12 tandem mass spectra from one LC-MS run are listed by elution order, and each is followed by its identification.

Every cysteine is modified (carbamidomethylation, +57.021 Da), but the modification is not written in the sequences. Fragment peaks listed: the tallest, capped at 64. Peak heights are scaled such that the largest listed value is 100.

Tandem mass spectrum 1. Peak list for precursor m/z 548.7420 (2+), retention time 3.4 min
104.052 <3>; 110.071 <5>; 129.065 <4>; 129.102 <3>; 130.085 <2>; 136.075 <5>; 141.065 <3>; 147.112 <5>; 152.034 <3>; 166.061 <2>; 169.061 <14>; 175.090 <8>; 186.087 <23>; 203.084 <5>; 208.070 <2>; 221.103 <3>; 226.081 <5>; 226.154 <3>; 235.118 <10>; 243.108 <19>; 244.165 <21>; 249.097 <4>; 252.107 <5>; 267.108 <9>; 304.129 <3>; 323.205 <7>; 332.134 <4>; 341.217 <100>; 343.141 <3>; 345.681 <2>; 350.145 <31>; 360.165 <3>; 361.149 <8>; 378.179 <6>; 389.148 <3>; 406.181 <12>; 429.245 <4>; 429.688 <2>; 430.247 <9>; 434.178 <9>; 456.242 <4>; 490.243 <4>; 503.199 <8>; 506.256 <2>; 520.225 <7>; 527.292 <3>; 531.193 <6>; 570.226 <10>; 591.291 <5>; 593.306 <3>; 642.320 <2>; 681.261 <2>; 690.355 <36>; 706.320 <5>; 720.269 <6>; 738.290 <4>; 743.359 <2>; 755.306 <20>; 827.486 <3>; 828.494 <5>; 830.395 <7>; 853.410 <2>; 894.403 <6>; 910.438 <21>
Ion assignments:
490.243	y4
591.291	y5 +T
706.320	y6 +D
894.403	y8 +ST
203.084	b2 +MA
527.292	y5-CH4SO
642.320	y6-CH4SO
830.395	y8-CH4SO
175.090	a2
104.052	imm(M)
Ranked matches:
* MASTDTPM[+15.9949]AR (90%)
Elemental formula: C42H73N13O17S2
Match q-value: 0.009

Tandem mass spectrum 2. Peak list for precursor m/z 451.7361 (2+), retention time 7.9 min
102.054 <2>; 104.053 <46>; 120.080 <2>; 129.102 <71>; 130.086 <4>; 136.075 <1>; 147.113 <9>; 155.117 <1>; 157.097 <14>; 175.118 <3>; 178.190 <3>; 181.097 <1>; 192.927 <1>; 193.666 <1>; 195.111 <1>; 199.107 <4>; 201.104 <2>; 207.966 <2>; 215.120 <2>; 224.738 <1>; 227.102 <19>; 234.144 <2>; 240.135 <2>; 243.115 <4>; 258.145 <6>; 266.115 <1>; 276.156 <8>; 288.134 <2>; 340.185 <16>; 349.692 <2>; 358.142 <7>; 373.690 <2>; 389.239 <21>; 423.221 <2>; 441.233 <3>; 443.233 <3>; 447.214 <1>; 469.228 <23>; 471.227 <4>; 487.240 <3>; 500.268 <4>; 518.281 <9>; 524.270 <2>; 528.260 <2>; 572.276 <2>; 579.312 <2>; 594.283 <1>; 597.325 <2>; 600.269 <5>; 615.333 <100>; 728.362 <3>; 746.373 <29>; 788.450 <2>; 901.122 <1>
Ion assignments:
147.113	y1 +K
276.156	y2 +E
389.239	y3 +L
518.281	y4 +E
615.333	y5 +P
746.373	y6 +M
373.690	y6(2+)
423.221	y7(2+) +V
157.097	b2 +GV
288.134	b3 +M
130.086	y1-NH3
258.145	y2-H2O
500.268	y4-H2O
597.325	y5-H2O
728.362	y6-H2O
129.102	a2
199.107	internal PE-CO
227.102	internal PE
340.185	internal PEL
358.142	internal MPE
469.228	internal PELE
471.227	internal MPEL
102.054	imm(E)
104.053	imm(M)
Ranked matches:
* GVMPELEK (99%)
Elemental formula: C39H67N9O13S
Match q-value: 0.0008

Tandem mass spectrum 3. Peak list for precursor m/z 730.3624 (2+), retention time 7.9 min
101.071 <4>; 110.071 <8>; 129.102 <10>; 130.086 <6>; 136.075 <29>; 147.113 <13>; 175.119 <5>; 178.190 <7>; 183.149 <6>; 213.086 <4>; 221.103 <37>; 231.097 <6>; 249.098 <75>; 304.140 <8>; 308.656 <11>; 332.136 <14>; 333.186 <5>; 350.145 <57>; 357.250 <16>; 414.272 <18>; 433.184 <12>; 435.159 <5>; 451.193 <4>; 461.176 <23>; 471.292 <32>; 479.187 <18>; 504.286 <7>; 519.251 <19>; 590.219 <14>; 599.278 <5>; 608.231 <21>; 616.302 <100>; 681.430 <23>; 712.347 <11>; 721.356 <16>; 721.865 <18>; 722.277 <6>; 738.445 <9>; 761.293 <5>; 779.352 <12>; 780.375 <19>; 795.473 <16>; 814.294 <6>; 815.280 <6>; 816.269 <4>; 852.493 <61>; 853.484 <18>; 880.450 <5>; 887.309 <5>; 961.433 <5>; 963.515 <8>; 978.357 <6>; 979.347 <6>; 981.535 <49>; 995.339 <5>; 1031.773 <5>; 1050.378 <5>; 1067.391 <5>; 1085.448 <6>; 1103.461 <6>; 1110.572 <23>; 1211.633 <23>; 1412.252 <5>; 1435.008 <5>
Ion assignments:
147.113	y1 +K
357.250	y3 +PL
414.272	y4 +G
471.292	y5 +G
681.430	y7 +PL
738.445	y8 +G
795.473	y9 +G
852.493	y10 +G
981.535	y11 +E
1110.572	y12 +E
1211.633	y13 +T
249.098	b2 +[-17.0265]-QH
350.145	b3 +T
479.187	b4 +E
608.231	b5 +E
722.277	b7 +GG
1103.461	b12
129.102	y1-H2O
130.086	y1-NH3
963.515	y11-H2O
332.136	b3-H2O
461.176	b4-H2O
590.219	b5-H2O
761.293	b8-H2O
221.103	a2
451.193	a4
721.356	precursor-H2O(2+)
213.086	internal TE-H2O
231.097	internal TE
101.071	imm(Q)
110.071	imm(H)
721.865	precursor-H2O(2+) M+1
Ranked matches:
* [-17.0265]-QHTEEGGGPLGGPLK (99%)
Elemental formula: C63H98N18O22
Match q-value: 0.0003

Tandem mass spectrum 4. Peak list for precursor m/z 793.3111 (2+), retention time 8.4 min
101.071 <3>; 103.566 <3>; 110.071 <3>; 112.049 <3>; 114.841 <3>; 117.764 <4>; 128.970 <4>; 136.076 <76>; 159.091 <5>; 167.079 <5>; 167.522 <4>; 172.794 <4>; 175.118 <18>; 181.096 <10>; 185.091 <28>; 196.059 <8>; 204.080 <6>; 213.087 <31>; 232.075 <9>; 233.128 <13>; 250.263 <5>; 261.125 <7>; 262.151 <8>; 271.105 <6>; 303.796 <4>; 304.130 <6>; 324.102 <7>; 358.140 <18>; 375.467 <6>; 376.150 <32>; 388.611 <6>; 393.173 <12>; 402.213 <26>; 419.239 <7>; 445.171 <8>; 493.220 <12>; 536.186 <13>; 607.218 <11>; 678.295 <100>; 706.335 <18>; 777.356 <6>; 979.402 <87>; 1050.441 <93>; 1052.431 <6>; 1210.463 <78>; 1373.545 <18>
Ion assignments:
175.118	y1 +R
262.151	y2 +S
493.220	y4 +AC
678.295	y6 +GQ
979.402	y8 +WD
1050.441	y9 +A
1210.463	y10 +C
1373.545	y11 +Y
213.087	b2 +DP
376.150	b3 +Y
536.186	b4 +C
607.218	b5 +A
358.140	b3-H2O
185.091	a2
204.080	internal CA-CO
232.075	internal CA
233.128	internal PY-CO
261.125	internal PY
324.102	internal YC
101.071	imm(Q)
136.076	imm(Y)
159.091	imm(W)
Ranked matches:
* DPYCAWDGQACSR (99%)
Elemental formula: C65H92N20O23S2
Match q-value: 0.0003

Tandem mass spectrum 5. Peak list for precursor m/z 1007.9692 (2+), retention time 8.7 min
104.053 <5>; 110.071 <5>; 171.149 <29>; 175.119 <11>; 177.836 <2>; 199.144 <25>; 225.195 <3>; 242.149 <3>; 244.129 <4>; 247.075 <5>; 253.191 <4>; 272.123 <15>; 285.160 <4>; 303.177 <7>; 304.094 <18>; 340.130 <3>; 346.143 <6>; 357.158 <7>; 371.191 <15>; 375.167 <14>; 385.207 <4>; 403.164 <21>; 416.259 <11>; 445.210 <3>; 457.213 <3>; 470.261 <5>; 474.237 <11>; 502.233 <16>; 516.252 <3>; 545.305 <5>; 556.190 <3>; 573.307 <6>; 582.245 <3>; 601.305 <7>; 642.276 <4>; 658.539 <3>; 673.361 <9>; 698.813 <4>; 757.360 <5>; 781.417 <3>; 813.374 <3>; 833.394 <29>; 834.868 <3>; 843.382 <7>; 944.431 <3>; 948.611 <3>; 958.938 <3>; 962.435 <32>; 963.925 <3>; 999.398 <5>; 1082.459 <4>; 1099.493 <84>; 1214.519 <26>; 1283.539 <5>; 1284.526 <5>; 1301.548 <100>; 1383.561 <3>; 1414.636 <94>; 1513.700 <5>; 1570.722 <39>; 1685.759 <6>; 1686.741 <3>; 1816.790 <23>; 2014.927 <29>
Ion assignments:
175.119	y1 +R
303.177	y2 +Q
416.259	y3 +L
545.305	y4 +E
673.361	y5 +Q
833.394	y6 +C
962.435	y7 +E
1099.493	y8 +H
1214.519	y9 +D
1301.548	y10 +S
1414.636	y11 +I
1513.700	y12 +V
757.360	y12(2+)
1570.722	y13 +G
1685.759	y14 +D
843.382	y14(2+)
1816.790	y15 +M
199.144	b2 +VV
445.210	b4 +MD
502.233	b5 +G
601.305	b6 +V
944.431	y7-H2O
1082.459	y8-NH3
1283.539	y10-H2O
1284.526	y10-NH3
642.276	y10-H2O(2+)
698.813	y11-H2O(2+)
834.868	y14-NH3(2+)
171.149	a2
474.237	a5
573.307	a6
2014.927	precursor
242.149	internal LQ
247.075	internal MD
272.123	internal DGV
304.094	internal MDG
346.143	internal VMD
371.191	internal QEL
385.207	internal DGVI
403.164	internal VMDG
104.053	imm(M)
110.071	imm(H)
Ranked matches:
* VVMDGVISDHECQELQR (99%)
Elemental formula: C82H135N25O30S2
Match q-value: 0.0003

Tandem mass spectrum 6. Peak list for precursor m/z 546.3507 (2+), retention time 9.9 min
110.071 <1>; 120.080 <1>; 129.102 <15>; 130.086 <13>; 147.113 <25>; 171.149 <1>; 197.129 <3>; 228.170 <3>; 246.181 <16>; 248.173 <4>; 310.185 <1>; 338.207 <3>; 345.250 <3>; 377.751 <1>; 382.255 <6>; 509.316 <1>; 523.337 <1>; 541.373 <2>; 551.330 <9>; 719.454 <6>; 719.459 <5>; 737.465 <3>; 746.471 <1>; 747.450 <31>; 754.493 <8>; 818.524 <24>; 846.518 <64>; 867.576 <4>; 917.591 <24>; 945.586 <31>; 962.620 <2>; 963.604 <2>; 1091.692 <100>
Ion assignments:
147.113	y1 +K
246.181	y2 +V
345.250	y3 +V
541.373	y5 +PV
754.493	y7 +GR
377.751	y7(2+)
867.576	y8 +I
338.207	b3 +[-17.0265]-QII
551.330	b5 +GR
747.450	b7 +PV
846.518	b8 +V
945.586	b9 +V
129.102	y1-H2O
130.086	y1-NH3
228.170	y2-H2O
737.465	y7-NH3
197.129	a2
523.337	a5
719.454	a7
818.524	a8
917.591	a9
1091.692	precursor
Ranked matches:
* [-17.0265]-QIIGRPVVVK (99%)
Elemental formula: C51H90N14O12
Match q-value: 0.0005

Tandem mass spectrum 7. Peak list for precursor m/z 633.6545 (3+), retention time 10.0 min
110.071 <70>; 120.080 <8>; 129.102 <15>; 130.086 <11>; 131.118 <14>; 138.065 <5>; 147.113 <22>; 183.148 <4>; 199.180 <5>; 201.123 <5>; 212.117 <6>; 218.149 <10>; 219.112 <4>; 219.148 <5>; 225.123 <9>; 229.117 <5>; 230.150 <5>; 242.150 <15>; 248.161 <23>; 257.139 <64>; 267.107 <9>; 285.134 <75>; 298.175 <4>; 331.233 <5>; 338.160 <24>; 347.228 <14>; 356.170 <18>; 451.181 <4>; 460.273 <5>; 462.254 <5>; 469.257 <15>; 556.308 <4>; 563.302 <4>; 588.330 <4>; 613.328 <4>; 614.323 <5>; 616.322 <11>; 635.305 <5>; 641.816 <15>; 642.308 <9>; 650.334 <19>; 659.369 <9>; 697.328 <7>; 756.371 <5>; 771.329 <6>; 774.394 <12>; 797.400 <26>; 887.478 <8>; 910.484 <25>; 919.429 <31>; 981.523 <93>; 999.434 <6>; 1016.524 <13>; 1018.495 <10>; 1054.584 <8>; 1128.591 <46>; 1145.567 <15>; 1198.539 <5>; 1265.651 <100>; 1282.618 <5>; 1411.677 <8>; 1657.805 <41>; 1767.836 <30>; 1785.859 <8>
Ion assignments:
147.113	y1 +K
218.149	y2 +A
331.233	y3 +L
460.273	y4 +E
588.330	y5 +Q
659.369	y6 +A
774.394	y7 +D
887.478	y8 +L
1016.524	y9 +E
1145.567	y10 +E
1282.618	y11 +H
641.816	y11(2+)
1411.677	y12 +E
1657.805	y14 +FV
1785.859	y15 +Q
242.150	b2 +IQ
129.102	y1-H2O
130.086	y1-NH3
201.123	y2-NH3
697.328	y12-H2O(2+)
1767.836	y15-H2O
225.123	b2-NH3
110.071	imm(H)
120.080	imm(F)
Ranked matches:
* IQFVEHEELDAQELAK (99%)
Elemental formula: C84H131N21O29
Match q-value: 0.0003

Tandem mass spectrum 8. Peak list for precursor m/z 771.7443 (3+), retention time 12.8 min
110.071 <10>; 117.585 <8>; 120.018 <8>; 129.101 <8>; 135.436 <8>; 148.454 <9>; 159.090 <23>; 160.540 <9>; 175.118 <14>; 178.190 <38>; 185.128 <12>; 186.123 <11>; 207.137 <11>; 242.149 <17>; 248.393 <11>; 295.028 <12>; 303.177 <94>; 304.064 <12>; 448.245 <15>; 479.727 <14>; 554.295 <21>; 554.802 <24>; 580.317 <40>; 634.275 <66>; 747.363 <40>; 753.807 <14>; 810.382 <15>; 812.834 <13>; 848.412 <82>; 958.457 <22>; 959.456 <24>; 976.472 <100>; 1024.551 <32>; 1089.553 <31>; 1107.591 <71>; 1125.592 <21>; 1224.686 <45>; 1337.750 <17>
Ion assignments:
175.118	y1 +R
303.177	y2 +Q
634.275	y5 +SED
747.363	y6 +L
848.412	y7 +T
976.472	y8 +Q
1089.553	y9 +I
185.128	b2 +IA
1024.551	b11
1125.592	b12 +T
1224.686	b13 +V
1337.750	b14 +I
958.457	y8-H2O
959.456	y8-NH3
479.727	y8-H2O(2+)
1107.591	b12-H2O
554.295	b12-H2O(2+)
242.149	internal IQ
110.071	imm(H)
Ranked matches:
* IAIIGHSFGGATVIQTLSEDQR (90%)
Elemental formula: C101H165N29O33
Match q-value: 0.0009

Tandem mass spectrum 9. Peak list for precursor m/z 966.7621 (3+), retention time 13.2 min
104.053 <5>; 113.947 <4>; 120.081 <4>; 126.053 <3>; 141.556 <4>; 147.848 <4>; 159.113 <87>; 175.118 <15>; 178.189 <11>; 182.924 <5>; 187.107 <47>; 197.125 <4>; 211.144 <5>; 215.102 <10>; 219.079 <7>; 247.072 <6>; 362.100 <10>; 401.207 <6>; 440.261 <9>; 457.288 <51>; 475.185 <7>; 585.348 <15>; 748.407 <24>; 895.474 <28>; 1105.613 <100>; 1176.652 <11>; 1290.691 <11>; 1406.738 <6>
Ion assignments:
175.118	y1 +R
457.288	y4 +PGK
585.348	y5 +Q
748.407	y6 +Y
895.474	y7 +F
1105.613	y9 +PL
1176.652	y10 +A
1290.691	y11 +N
187.107	b2 +SV
401.207	b4 +VD
440.261	y4-NH3
159.113	a2
211.144	internal PL
215.102	internal VD
219.079	internal DM-CO
247.072	internal DM
362.100	internal DMD
475.185	internal DMDL
104.053	imm(M)
120.081	imm(F)
Ranked matches:
* SVVDMDLDDTDDGDDNAPLFYQPGKR (90%)
Elemental formula: C122H184N32O48S
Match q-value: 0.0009

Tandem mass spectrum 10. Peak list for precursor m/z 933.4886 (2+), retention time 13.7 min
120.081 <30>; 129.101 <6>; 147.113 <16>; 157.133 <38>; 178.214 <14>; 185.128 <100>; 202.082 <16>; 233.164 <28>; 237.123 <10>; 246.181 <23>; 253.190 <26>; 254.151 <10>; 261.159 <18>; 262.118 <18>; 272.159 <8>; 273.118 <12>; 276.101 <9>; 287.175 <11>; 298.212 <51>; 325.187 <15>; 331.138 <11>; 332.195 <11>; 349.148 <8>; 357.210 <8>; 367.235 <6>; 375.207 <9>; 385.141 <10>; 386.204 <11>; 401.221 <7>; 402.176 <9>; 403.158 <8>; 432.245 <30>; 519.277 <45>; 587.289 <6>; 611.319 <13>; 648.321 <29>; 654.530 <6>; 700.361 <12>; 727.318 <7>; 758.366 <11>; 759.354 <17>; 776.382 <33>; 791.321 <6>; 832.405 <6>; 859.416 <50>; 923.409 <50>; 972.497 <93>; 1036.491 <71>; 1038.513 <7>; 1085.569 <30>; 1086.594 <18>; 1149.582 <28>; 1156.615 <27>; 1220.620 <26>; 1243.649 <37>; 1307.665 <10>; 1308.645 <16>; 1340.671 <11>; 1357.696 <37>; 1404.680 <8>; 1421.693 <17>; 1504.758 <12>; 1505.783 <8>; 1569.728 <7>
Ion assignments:
147.113	y1 +K
246.181	y2 +V
432.245	y4 +GE
519.277	y5 +S
648.321	y6 +E
776.382	y7 +Q
923.409	y8 +M[+15.9949]
1036.491	y9 +L
1149.582	y10 +I
1220.620	y11 +A
1421.693	y13 +NS
185.128	b2 +LA
298.212	b3 +L
129.101	y1-H2O
357.210	y3-H2O
758.366	y7-H2O
759.354	y7-NH3
859.416	y8-CH4SO
972.497	y9-CH4SO
1156.615	y11-CH4SO
1243.649	y12-CH4SO
1357.696	y13-CH4SO
1504.758	y14-CH4SO
700.361	b7-NH3
157.133	a2
202.082	internal NS
233.164	internal LF-CO
254.151	internal SAI-H2O
261.159	internal LF
262.118	internal FN
272.159	internal SAI
273.118	internal NSA
276.101	internal M[+15.9949]Q
331.138	internal FNS-H2O
332.195	internal ALF
349.148	internal FNS
386.204	internal NSAI
120.081	imm(F)
Ranked matches:
* LALFNSAILM[+15.9949]QESGEVK (99%)
Elemental formula: C82H136N20O27S
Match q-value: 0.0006

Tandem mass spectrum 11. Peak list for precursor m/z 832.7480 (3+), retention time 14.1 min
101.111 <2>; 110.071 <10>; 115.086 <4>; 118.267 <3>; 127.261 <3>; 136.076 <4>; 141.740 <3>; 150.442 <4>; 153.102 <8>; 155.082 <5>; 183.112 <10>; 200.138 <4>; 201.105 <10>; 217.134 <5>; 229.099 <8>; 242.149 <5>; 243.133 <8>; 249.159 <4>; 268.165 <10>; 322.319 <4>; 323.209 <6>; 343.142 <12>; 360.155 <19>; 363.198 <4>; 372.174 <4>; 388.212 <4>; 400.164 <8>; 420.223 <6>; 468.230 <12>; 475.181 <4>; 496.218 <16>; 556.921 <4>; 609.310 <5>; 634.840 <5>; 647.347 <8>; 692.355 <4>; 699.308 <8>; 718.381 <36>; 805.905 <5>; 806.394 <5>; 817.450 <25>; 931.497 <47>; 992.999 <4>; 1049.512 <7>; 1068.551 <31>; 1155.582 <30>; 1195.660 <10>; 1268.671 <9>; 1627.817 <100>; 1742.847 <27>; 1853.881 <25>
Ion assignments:
363.198	y3 +TSR
647.347	y6 +ANV
718.381	y7 +A
817.450	y8 +V
931.497	y9 +N
1068.551	y10 +H
1155.582	y11 +S
1268.671	y12 +L
634.840	y12(2+)
692.355	y13(2+) +D
1627.817	y15 +PF
1742.847	y16 +D
1049.512	y19(2+) +NLQ
268.165	b3 +LGP
805.905	y15-NH3(2+)
1853.881	y17-NH3
153.102	b2-H2O
496.218	b5-NH3
609.310	b6-NH3
155.082	internal GP
201.105	internal PM-CO
229.099	internal PM
242.149	internal LQ
343.142	internal PMN
360.155	internal DPF
400.164	internal GPMN
475.181	internal DPFD
699.308	internal PMNLQD
110.071	imm(H)
Ranked matches:
* LGPMNLQDPFDLSHNVAANVTSR (99%)
Elemental formula: C107H170N32O35S
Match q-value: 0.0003

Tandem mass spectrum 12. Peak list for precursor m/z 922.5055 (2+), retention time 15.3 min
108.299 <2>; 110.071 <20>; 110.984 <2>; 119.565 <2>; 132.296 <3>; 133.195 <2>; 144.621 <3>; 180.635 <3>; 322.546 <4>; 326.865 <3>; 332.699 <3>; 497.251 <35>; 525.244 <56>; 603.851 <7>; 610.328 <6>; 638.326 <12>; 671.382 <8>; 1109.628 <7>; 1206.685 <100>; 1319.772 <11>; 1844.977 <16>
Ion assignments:
671.382	y6
1109.628	y10
1206.685	y11 +P
603.851	y11(2+)
1319.772	y12 +L
525.244	b4
638.326	b5 +L
497.251	a4
110.071	imm(H)
Ranked matches:
* [-17.0265]-QYLHLPPEIVPASLQR (90%)
Elemental formula: C86H134N22O23
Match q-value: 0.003

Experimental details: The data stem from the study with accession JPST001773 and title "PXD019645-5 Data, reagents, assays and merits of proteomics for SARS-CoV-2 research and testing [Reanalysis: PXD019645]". Cleaved with trypsin. Mass spectrometer: Orbitrap Fusion Lumos.